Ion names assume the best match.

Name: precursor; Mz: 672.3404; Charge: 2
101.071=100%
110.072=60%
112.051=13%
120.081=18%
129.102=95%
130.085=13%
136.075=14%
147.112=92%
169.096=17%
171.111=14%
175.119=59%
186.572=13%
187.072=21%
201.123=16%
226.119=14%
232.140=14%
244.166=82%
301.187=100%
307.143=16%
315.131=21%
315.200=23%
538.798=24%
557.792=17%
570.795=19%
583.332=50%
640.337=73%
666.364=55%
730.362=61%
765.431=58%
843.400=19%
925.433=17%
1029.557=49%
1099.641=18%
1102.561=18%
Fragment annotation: y1 +R 175.12, y2 +G 232.14, y5 +HTL 583.33, y6 +M[+15.9949] 730.36, y9 +SLV 1029.56, b2 +AD 187.07, b3 +Q 315.13, y10-NH3^2 570.80, Q immonium 101.07, H immonium 110.07
Candidate peptides:
- ADQSLVM[+15.9949]HTLGR	very strong
Modified residues: oxidation on M7 | Bonds covered: 6 of 11 | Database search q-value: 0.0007 | Organism: Myxococcus xanthus

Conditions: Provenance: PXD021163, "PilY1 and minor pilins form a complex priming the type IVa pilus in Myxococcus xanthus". organism=Myxococcus xanthus DK 1622. Digested with trypsin. Mass spectrometer used: Q Exactive.